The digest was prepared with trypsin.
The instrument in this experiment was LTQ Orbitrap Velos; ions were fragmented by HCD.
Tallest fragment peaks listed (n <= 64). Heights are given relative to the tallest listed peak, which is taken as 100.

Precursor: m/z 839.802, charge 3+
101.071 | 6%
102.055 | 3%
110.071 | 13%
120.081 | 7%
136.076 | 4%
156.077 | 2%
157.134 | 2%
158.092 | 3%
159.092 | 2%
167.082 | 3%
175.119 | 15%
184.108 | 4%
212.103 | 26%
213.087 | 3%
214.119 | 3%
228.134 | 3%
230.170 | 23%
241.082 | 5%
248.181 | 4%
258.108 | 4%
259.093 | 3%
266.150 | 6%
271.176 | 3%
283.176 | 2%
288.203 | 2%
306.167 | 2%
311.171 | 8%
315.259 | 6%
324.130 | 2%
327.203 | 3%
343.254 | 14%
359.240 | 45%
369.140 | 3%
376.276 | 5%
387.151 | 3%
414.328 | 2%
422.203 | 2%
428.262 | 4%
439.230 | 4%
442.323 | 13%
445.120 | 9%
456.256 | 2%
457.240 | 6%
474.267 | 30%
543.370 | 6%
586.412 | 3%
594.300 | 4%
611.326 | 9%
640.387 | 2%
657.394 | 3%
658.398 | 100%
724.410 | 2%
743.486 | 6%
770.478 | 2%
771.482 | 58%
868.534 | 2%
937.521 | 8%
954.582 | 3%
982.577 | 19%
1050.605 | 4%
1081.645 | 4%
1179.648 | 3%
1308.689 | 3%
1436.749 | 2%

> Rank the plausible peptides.
(tmt)-LVTDLPNVQEEIVNIHN(deam)ALR (confidence 98%)

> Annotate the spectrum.
175.12	y1
288.20	y2
359.24	y3
474.27	y4
611.33	y5
306.17	y5++
724.41	y6
937.52	y8
1050.61	y9
1179.65	y10
1308.69	y11
1436.75	y12
343.25	b1
442.32	b2
543.37	b3
658.40	b4
771.48	b5
868.53	b6
982.58	b7
1081.65	b8
158.09	y1-NH3
271.18	y2-NH3
456.26	y4-H2O
457.24	y4-NH3
594.30	y5-NH3
640.39	b4-H2O
315.26	a1
414.33	a2
743.49	a5
954.58	a7
184.11	internal PN-CO
212.10	internal PN
214.12	internal NV
228.13	internal VQ
241.08	internal EE-H2O
258.11	internal QE
259.09	internal EE
311.17	internal PNV
324.13	internal HN(deam)A
327.20	internal IVN
369.14	internal QEE-H2O
387.15	internal QEE
439.23	internal PNVQ
101.07	imm Q
102.06	imm E
110.07	imm H
230.17	tag ion

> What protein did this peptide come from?
Cysteine-rich secretory protein 1 (CRISP1, P54107), residues 33 to 52.

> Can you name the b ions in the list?
b1, b2, b3, b4, b5, b6, b7 and b8.

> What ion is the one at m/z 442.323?
m/z 442.323 is identified as b2, representing the first 2 residues (LV), charge 1+.